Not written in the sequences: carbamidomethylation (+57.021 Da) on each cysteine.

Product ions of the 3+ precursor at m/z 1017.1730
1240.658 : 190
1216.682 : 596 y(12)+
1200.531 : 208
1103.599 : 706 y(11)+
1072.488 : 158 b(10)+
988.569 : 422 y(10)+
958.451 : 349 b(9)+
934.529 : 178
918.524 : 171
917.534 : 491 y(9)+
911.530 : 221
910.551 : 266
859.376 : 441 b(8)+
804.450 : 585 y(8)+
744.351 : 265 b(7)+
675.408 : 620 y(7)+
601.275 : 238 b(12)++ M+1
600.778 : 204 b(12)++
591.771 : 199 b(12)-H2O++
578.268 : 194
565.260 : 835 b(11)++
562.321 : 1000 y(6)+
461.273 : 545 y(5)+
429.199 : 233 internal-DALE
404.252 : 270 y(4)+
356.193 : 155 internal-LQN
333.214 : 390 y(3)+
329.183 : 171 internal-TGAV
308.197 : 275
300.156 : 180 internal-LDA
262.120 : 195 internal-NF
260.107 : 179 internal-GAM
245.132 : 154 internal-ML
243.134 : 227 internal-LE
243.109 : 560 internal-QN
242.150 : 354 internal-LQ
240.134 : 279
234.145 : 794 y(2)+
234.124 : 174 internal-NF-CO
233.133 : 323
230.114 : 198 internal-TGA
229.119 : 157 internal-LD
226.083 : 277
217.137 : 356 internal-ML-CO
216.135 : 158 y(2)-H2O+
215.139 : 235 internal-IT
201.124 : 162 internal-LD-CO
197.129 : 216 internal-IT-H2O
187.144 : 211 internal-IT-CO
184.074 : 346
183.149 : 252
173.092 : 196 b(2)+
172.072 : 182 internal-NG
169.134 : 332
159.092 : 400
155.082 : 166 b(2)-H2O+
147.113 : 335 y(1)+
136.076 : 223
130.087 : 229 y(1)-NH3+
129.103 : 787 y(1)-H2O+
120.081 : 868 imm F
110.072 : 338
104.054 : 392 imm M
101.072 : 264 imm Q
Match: ATEKENADVNGAMLQNFLDALEITGAVSK
Est. probability: 99%
Modifications: none | Chemical formula: C130H213N35O47S | Calculated monoisotopic mass: 3048.5074 Da | Error: -3.3 ppm | From protein: NAD dependent epimerase/dehydratase (NCU00884, Q7SFE7) | Protein positions: 86-114 | Protein's organism: Neurospora crassa | Precursor neutral mass: 3048.497 Da | Order taken from the database: A1-T2, E3-A7, M13-F17

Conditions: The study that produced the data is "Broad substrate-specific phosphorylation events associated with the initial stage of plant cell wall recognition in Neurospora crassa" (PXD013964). The biological material was derived from Neurospora crassa. The sample: strain: FGSC 2489; genotype: wild type; medium: Vogel's salts, pre-grown on 2% sucrose; treatment: D-galacturonic acid + L-rhamnose; dose: 1 mM each; time: 2 minute. Enzyme used for proteolysis: trypsin. The mass spectrometer was Q Exactive.